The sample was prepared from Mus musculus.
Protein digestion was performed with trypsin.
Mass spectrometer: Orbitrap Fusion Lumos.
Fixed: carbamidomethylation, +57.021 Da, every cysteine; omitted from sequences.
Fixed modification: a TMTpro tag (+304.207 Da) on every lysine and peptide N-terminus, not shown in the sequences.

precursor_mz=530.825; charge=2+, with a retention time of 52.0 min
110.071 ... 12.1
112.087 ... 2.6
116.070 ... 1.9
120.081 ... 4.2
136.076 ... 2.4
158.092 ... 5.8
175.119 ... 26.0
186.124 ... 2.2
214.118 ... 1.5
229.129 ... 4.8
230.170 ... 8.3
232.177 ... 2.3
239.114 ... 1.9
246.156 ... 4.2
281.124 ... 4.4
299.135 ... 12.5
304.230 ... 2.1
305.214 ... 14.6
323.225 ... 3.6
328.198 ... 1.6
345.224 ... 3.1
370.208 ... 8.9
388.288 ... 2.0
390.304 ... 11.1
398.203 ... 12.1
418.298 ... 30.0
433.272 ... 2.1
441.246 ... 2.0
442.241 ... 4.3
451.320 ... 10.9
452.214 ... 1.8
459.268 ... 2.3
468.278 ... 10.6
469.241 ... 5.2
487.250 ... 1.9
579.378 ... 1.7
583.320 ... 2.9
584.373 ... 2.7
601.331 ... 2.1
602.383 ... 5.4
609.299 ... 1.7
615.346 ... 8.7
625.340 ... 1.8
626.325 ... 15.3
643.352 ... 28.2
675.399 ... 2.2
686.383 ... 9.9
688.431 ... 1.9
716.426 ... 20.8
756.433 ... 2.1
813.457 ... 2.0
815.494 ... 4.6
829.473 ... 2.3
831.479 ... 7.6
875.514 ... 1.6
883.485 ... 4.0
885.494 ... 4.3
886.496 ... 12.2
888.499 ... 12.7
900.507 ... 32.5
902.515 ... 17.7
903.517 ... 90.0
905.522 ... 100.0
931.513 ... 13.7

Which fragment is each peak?
y1 175.119
y2 246.156
y3 345.224
y4 459.268
y6 643.352
b1 418.298
b3 602.383
b4 716.426
b5 815.494
y1-17 158.092
y2-17 229.129
y3-17 328.198
y4-17 442.241
y6-18 625.340
y6-17 626.325
b3-18 584.373
a1 390.304
a4 688.431
internal-PSN-18 281.124
internal-PSN 299.135
internal-PSNV 398.203
internal-PSNVA 469.241
R-17 immonium 112.087
intact tag 305.214

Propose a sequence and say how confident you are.
LPSNVAR 0.99